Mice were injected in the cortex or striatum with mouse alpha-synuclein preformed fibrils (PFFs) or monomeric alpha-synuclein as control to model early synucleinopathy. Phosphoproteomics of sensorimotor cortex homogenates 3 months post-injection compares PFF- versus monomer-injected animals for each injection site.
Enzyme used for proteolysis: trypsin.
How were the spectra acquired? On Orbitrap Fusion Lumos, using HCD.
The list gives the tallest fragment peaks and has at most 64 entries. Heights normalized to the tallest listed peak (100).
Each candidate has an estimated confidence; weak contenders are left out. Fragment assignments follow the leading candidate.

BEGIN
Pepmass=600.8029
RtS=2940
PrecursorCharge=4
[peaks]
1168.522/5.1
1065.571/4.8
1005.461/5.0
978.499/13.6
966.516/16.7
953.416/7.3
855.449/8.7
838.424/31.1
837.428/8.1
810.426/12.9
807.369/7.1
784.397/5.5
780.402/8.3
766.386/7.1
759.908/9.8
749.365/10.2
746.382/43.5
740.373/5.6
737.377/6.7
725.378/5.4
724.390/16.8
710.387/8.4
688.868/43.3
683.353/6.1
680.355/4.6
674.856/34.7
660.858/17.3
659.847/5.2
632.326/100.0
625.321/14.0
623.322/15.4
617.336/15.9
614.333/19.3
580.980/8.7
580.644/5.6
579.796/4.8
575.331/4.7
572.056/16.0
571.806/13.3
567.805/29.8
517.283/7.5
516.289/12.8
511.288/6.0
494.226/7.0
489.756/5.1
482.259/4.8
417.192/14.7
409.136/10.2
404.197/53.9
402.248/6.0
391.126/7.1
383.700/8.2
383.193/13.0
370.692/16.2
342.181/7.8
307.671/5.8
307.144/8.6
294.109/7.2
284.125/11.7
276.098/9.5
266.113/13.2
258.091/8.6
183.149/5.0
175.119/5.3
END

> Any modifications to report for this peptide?
Yes, the peptide is modified: phosphorylation on S17 and carbamidomethylation on C21.

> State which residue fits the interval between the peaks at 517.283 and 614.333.
The difference is 97.050, which corresponds to proline (P), residue mass 97.053.

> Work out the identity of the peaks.
y2 +C(+57.02)K = 307.144, y3 +P = 404.197, y4 +L = 517.283, y5 +P = 614.333, y5 2+ = 307.671, y8 +ATS(+79.97) = 953.416, b3 +MER = 417.192, b8 = 838.424, b9 +K = 966.516, b12 2+ +PGE = 625.321, b13 2+ +V = 674.856, b14 2+ +V = 724.390, b15 2+ +A = 759.908, b16 2+ +T = 810.426, y6-H3PO4 = 683.353, y6-H3PO4 2+ = 342.181, y7-H3PO4 = 784.397, internal-PGE-H2O = 266.113, internal-PGE = 284.125, internal-PGEV = 383.193, internal-PGEVV = 482.259

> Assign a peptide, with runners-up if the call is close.
MERPGPGIKPGEVVATS(+79.97)PLPC(+57.02)K
Certainty: high, 99%

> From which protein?
Inositol-3-phosphate synthase 1 (Isyna1, Q9JHU9), residues 508 to 529.

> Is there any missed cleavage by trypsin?
Count: 0.